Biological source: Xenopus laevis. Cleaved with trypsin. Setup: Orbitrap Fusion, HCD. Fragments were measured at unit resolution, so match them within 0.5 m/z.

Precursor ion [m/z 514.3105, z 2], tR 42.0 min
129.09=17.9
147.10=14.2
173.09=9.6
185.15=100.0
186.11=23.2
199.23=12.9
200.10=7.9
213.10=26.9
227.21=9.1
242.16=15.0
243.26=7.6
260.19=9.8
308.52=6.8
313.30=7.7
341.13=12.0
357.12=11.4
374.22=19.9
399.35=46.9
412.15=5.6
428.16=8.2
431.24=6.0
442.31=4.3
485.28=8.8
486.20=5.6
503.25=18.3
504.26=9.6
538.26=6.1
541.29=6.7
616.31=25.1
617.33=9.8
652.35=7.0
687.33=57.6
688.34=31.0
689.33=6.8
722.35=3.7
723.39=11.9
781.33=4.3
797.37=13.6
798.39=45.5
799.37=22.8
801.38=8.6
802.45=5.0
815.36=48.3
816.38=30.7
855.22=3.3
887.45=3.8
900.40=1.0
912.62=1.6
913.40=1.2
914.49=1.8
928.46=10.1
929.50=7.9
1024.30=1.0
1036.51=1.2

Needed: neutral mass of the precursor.
1026.606 Da, found by subtracting 1.00728 from the m/z and multiplying the difference by 2.

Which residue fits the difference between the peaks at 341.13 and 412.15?
The difference is 71.02, which corresponds to alanine (A), residue mass 71.04.

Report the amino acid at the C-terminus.
K = lysine.

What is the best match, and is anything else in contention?
VLQALENLK [confident]

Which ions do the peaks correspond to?
y1 147.10; y2 260.19; y3 374.22; y4 503.25; y5 616.31; y6 687.33; y7 815.36; y8 928.46; b2 213.10; b3 341.13; b4 412.15; y1-H2O 129.09; y2-H2O 242.16; y3-NH3 357.12; y4-H2O 485.28; y7-H2O 797.37; y7-NH3 798.39; y7-H2O++ 399.35; a2 185.15; a3 313.30; y5 iso1 617.33; y6 iso1 688.34; y7-NH3 iso1 799.37; y7 iso1 816.38

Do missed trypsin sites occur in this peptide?
No, none.